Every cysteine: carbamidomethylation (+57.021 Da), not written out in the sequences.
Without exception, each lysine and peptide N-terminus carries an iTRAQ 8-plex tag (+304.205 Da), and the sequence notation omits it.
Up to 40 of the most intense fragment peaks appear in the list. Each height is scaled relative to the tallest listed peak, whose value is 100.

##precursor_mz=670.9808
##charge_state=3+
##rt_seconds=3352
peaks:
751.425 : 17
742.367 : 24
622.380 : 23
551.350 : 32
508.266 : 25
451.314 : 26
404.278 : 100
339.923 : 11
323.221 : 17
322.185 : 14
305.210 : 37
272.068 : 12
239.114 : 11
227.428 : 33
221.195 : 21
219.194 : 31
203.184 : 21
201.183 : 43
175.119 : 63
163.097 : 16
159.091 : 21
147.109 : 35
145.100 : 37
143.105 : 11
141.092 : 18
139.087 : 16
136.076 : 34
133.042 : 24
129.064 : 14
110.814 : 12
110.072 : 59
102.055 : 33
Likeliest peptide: VFAECNDESFWFR
Confidence: 99%
Share of listed intensity explained: 46%
Bond coverage: 8 of 12
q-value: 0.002
Residues whose order the peaks leave open: C5-E8, S9-F10
Identified fragments:
* 102.055 = imm. E
* 133.042 = imm. C(cam)
* 159.091 = imm. W
* 175.119 = y(1)
* 305.210 = whole tag
* 322.185 = y(2)
* 404.278 = b(1)
* 508.266 = y(3)
* 551.350 = b(2)
* 622.380 = b(3)
* 742.367 = y(5)
* 751.425 = b(4)

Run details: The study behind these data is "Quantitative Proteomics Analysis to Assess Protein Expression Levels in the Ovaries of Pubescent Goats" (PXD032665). The biological source of the sample is Capra hircus. Sample conditions: strain: Anhui white goat; material: ovary; itraq mix: prepubertal and pubertal ovaries. Proteolytic enzyme: trypsin. Spectra from Q Exactive HF.